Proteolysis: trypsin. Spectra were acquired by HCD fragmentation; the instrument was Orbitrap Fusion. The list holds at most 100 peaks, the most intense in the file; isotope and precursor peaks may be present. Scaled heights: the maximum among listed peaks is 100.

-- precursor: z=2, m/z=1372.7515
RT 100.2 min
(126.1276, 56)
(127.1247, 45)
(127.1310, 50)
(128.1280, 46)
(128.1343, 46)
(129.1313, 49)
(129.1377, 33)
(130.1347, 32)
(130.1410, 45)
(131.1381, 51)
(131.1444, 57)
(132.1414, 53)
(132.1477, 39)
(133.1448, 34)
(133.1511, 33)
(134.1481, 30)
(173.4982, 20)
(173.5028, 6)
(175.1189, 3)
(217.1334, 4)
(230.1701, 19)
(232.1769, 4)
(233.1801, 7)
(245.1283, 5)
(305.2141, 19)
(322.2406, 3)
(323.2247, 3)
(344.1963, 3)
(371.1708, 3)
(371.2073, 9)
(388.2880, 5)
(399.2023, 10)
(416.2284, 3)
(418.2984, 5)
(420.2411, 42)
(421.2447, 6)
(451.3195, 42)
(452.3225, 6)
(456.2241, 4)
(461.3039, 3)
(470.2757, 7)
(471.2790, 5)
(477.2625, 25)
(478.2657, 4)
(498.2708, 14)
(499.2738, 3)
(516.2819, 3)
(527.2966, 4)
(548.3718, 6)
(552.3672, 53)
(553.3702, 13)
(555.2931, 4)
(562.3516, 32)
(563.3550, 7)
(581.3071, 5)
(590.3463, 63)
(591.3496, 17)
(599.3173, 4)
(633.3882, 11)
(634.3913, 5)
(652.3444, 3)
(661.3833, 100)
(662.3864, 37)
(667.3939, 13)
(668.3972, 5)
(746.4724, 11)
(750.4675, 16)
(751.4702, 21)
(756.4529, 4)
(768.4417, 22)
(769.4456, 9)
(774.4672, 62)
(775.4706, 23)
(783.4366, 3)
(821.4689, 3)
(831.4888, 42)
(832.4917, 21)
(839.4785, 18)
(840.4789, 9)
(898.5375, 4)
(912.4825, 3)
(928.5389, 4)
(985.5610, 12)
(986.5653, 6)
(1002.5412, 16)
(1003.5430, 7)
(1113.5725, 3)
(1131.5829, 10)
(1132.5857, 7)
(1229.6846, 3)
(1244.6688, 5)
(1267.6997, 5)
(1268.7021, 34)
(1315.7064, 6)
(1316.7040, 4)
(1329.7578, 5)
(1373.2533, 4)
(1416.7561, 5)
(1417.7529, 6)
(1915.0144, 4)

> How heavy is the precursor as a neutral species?
From (m/z − 1.00728) × 2 we get 2743.488 Da.

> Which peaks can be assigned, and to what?
reporter: 126.1276
reporter: 127.1247
reporter: 127.1310
reporter: 128.1280
reporter: 128.1343
reporter: 129.1313
reporter: 129.1377
reporter: 130.1347
reporter: 130.1410
reporter: 131.1381
reporter: 131.1444
reporter: 132.1414
reporter: 132.1477
reporter: 133.1448
reporter: 133.1511
reporter: 134.1481
PF-CO internal: 217.1334
PF internal: 245.1283
whole tag: 305.2141
PFV internal: 344.1963
PGPF internal: 399.2023
b1: 420.2411
b1 isotope: 421.2447
y1: 451.3195
y1 isotope: 452.3225
b2: 477.2625
b2 isotope: 478.2657
PGPFV internal: 498.2708
PGPFV internal isotope: 499.2738
PFVTA internal: 516.2819
y2: 552.3672
y2 isotope: 553.3702
a3: 562.3516
a3 isotope: 563.3550
b3: 590.3463
b3 isotope: 591.3496
PGPFVT internal: 599.3173
a4: 633.3882
a4 isotope: 634.3913
b4: 661.3833
b4 isotope: 662.3864
y3: 667.3939
y3 isotope: 668.3972
a5: 746.4724
b5-H2O: 756.4529
y4: 768.4417
y4 isotope: 769.4456
b5: 774.4672
b5 isotope: 775.4706
y5-H2O: 821.4689
b6: 831.4888
b6 isotope: 832.4917
y5: 839.4785
y5 isotope: 840.4789
b7: 928.5389
b8: 985.5610
b8 isotope: 986.5653
y6: 1002.5412
y6 isotope: 1003.5430
y7-H2O: 1113.5725
y7: 1131.5829
y7 isotope: 1132.5857
b10: 1229.6846
y8: 1244.6688
y9: 1315.7064
y9 isotope: 1316.7040
y10: 1416.7561
y10 isotope: 1417.7529

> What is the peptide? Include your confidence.
(+304.21)-DGLALGPGPFVTALEYATDTK(+304.21) [firm]